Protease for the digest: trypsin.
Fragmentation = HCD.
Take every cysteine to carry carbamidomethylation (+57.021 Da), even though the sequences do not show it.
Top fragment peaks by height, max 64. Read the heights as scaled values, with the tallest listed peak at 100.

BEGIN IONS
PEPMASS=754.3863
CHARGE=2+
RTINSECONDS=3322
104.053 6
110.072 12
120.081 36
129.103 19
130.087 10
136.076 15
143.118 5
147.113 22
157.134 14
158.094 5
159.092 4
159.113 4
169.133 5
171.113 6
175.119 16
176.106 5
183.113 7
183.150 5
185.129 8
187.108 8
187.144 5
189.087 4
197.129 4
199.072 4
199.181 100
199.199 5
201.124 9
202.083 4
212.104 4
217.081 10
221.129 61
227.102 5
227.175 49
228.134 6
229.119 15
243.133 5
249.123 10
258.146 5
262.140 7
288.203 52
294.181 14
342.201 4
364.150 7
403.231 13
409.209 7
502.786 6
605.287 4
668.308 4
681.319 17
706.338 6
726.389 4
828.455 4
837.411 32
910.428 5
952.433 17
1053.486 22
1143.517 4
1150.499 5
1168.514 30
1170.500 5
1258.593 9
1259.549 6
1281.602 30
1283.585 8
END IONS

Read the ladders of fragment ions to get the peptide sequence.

The 2+ precursor at m/z 754.3863 corresponds to a neutral mass of 1506.758 Da.

From a start of water plus a proton (19.018), the y ions read from the C-terminal end:
y1 175.119: +156.101 = R
y2 288.203: +113.084 = L/I
y3 403.231: +115.028 = D
y5 681.319: +278.088 = a gap (could be D + Y, or M + M(+15.99), in either order)
y(n) 837.411: +156.092 = a gap (could be R, or G + V, in either order)
y(n) 952.433: +115.022 = D
y(n) 1053.486: +101.053 = T
y(n) 1168.514: +115.028 = D
y(n) 1281.602: +113.088 = L/I
Spacing between the final y ion and MH+: 226.16 = a mass that would fit L/I + L/I

Result: [226.16 Da]LDTD[156.092 Da][278.088 Da]DLR, incomplete where a mass is shown. L is written for L/I.

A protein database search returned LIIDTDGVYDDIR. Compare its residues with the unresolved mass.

The gap of 226.16 is LI, calculated 226.168.
The gap of 156.092 is GV, calculated 156.090.
The gap of 278.088 is YD, calculated 278.090.
Calculated mass 1506.757 Da; observed 1506.758 Da.

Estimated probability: 99%
Fragment assignments: 175.119 -> y1 +R | 288.203 -> y2 +I | 403.231 -> y3 +D | 681.319 -> y5 +YD | 837.411 -> y7 +GV | 952.433 -> y8 +D | 1053.486 -> y9 +T | 1168.514 -> y10 +D | 1281.602 -> y11 +I | 227.175 -> b2 +LI | 158.094 -> y1-17 | 1150.499 -> y10-18 | 199.181 -> a2 | 189.087 -> DT-28 internal | 199.072 -> DT-18 internal | 201.124 -> ID-28 internal | 217.081 -> DT internal | 229.119 -> ID internal | 342.201 -> IID internal | 136.076 -> immonium Y